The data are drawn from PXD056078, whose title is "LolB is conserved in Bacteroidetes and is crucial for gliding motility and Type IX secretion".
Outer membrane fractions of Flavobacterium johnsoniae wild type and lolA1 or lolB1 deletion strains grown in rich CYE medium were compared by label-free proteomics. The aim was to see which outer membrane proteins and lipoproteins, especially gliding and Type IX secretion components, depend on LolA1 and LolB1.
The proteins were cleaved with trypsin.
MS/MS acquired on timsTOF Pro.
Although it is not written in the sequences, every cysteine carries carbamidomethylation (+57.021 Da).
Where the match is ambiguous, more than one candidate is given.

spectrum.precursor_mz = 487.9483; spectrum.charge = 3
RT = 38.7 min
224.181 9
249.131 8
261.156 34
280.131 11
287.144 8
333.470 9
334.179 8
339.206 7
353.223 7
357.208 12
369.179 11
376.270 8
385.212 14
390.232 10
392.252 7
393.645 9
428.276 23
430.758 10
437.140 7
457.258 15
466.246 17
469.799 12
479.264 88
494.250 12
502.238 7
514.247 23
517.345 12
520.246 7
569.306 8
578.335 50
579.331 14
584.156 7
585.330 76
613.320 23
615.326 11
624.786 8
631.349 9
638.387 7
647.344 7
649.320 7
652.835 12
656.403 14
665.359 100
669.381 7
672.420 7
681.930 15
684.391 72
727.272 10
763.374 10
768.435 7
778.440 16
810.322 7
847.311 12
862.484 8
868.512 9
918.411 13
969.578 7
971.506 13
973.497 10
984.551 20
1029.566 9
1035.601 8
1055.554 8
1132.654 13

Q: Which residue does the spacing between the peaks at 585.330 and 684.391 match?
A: Between the peaks lies a gap of 99.061, matching valine (V), for which the residue mass is 99.068.

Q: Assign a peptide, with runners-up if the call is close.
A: VKEVEVLSVFANK 99%

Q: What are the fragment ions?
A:
261.156: y2
339.206: b3-H2O
357.208: b3
390.232: b7-H2O^2
479.264: y4
578.335: y5
585.330: b5
647.344: y6-H2O
665.359: y6
684.391: b6
778.440: y7

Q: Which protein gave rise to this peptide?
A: Phosphate acetyltransferase (SAMN05444388_10446, A0A1M5M4L0), residues 164 to 176.

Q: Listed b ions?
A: b3, b5 and b6.

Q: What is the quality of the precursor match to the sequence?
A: Since the calculated m/z is 487.9486, the error works out to -0.6 ppm.